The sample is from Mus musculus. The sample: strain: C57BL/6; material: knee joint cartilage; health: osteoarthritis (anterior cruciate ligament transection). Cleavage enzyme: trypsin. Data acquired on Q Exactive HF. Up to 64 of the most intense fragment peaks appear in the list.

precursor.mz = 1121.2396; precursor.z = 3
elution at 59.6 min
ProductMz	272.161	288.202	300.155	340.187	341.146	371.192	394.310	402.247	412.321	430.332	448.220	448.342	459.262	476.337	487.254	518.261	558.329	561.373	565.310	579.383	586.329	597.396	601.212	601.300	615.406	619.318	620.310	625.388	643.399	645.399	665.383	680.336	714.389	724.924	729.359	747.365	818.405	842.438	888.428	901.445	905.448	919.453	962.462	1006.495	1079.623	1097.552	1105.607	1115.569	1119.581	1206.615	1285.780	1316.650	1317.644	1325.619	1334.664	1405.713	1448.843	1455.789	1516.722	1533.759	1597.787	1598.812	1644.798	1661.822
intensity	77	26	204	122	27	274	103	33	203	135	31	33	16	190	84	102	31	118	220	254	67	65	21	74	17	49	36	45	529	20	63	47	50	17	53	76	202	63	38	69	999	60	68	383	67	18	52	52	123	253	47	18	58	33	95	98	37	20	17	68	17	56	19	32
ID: (cam)-LEAFTQATPVPLEFVQQAQSLTPQDYNLR, 75%
Matched peaks:
- a2, 272.161
- y2, 288.202
- b2, 300.155
- internal PLE, 340.187
- internal PQD, 341.146
- b3, 371.192
- y3, 402.247
- internal AFTQ, 448.220
- internal PLEF, 487.254
- b4, 518.261
- y4, 565.310
- b5-18, 601.300
- y5, 680.336
- b6-18, 729.359
- b6, 747.365
- b7, 818.405
- y7-17, 888.428
- b8-18, 901.445
- y7, 905.448
- b8, 919.453
- y8, 1006.495
- b10, 1115.569
- y9, 1119.581
- y10, 1206.615
- y11-18, 1316.650
- y11-17, 1317.644
- y11, 1334.664
- y12, 1405.713
- y13, 1533.759
- y14-17, 1644.798
- y14, 1661.822